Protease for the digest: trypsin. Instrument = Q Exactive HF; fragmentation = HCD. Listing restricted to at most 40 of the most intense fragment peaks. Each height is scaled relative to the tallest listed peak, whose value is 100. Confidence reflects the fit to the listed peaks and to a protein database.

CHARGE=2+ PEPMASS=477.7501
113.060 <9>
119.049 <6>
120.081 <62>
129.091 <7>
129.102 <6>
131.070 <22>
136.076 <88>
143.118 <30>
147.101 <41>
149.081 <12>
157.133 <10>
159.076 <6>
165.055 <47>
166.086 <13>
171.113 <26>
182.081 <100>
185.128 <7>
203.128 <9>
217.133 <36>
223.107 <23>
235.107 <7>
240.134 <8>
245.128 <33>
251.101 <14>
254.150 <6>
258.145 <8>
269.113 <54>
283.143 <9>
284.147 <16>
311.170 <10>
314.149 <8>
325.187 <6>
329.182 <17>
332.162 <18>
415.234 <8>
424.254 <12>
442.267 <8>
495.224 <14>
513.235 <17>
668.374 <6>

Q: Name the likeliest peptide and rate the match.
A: VAIGTPFSY (prob. 0.98)

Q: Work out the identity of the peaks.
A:
m/z 120.081: imm(F)
m/z 136.076: imm(Y)
m/z 143.118: a2
m/z 157.133: internal-AI-CO
m/z 159.076: internal-GT
m/z 171.113: b2
m/z 182.081: y1
m/z 185.128: internal-AI
m/z 217.133: internal-PF-CO
m/z 235.107: internal-FS
m/z 245.128: internal-PF
m/z 251.101: y2-H2O
m/z 269.113: y2
m/z 314.149: internal-PFS-H2O
m/z 332.162: internal-PFS
m/z 424.254: b5-H2O
m/z 442.267: b5
m/z 495.224: y4-H2O
m/z 513.235: y4
m/z 668.374: b7-H2O

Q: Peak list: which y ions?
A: y1, y2 and y4.

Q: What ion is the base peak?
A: The peak at m/z 182.081 comes from y1, that is, the last residue (Y), charge 1+.